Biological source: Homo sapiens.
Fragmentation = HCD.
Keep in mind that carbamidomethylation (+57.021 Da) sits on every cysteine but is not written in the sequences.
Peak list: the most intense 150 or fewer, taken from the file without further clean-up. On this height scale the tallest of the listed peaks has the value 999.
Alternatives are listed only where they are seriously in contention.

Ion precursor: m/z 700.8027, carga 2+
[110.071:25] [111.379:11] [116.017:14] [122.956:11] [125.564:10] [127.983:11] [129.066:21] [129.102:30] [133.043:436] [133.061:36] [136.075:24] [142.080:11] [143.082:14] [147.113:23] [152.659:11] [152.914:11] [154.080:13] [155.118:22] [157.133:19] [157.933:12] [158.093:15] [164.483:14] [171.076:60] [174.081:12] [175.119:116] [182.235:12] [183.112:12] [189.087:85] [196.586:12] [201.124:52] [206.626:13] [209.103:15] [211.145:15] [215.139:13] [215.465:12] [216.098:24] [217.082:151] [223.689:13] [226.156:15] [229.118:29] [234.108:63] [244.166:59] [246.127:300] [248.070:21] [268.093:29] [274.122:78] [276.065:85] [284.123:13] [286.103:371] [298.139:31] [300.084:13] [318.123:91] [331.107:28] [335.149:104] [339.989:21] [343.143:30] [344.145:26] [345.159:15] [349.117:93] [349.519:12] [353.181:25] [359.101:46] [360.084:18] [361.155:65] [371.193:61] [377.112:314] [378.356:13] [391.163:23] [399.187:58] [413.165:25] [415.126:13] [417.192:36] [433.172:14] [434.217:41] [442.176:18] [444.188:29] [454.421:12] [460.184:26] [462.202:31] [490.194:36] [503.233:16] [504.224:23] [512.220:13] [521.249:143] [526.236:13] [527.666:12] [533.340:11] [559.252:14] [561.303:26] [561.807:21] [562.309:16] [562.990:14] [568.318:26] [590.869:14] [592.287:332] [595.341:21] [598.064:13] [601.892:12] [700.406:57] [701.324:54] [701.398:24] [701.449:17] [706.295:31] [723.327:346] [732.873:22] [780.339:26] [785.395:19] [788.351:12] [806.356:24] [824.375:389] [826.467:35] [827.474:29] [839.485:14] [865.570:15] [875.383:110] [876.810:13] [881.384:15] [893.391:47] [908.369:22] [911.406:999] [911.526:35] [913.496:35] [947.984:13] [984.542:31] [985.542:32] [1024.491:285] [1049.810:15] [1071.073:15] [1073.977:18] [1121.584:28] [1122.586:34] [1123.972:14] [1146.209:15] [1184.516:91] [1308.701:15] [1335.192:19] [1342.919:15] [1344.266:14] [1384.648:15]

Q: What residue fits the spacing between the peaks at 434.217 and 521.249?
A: The peaks are 87.032 apart, matching serine (S) with residue mass 87.032.

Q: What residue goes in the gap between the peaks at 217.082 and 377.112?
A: The match is cysteine (C) with carbamidomethylation: gap 160.030, residue mass 160.031.

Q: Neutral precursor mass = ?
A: Subtract 1.00728 from the m/z and multiply the result by 2: 1399.591 Da.

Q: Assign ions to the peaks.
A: 133.04 is imm. C(cam); 158.09 is y1-NH3; 175.12 is y1; 183.11 is int LS-H2O; 189.09 is a2; 201.12 is int LS; 217.08 is b2; 246.13 is int CL-CO; 248.07 is int DC-CO; 274.12 is int CL; 276.07 is int DC; 318.12 is y2-NH3; 335.15 is y2; 343.14 is int CLS-H2O; 349.12 is a3; 359.10 is b3-H2O; 361.16 is int CLS; 377.11 is b3; 391.16 is int STMA; 417.19 is y3-NH3; 434.22 is y3; 462.20 is a4; 490.19 is b4; 504.22 is y4-NH3; 521.25 is y4; 592.29 is y5; 706.30 is y6-NH3; 723.33 is y6; 824.38 is y7; 893.39 is y8-H2O; 911.41 is y8; 1024.49 is y9; 1184.52 is y10

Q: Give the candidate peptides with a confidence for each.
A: TDCLSTMASVCR, firm